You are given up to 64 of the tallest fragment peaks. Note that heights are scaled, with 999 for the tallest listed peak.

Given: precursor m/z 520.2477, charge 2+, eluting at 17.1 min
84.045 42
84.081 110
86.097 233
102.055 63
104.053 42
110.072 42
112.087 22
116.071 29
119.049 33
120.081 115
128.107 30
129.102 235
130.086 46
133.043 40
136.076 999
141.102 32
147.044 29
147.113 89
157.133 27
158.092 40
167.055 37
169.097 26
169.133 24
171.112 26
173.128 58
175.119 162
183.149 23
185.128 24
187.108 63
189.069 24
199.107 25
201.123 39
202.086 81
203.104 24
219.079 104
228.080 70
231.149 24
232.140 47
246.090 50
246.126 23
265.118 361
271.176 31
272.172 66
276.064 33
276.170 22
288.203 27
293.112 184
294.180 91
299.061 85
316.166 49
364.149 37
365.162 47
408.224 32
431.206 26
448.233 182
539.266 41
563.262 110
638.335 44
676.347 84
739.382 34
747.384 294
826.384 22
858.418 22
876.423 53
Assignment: YEALDC[+57.0215]LR - 99%
PTMs: carbamidomethylation on C6 | Elemental formula: C44H70N12O15S | Mass error: +0.4 ppm | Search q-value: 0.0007 | Stretches of unproven order: none
Interpreted peaks: 84.05: imm(E-H2O) | 86.10: imm(L/I) | 102.06: imm(E) | 112.09: imm(R-NH3) | 133.04: imm(C(cam)) | 136.08: imm(Y) | 157.13: AL-CO internal | 158.09: y1-NH3 | 175.12: y1 | 185.13: AL internal | 265.12: a2 | 271.18: y2-NH3 | 276.06: DC[+57.0215] internal | 288.20: y2 | 293.11: b2 | 364.15: b3 | 431.21: y3-NH3 | 448.23: y3 | 563.26: y4 | 676.35: y5 | 747.38: y6 | 858.42: y7-H2O | 876.42: y7

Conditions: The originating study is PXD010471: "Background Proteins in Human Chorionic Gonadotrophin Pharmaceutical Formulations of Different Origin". The sample under study is from Homo sapiens. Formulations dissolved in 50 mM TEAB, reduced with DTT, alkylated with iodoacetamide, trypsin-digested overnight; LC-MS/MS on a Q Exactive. Protease for the digest: trypsin. Data were collected with HCD fragmentation on Q Exactive.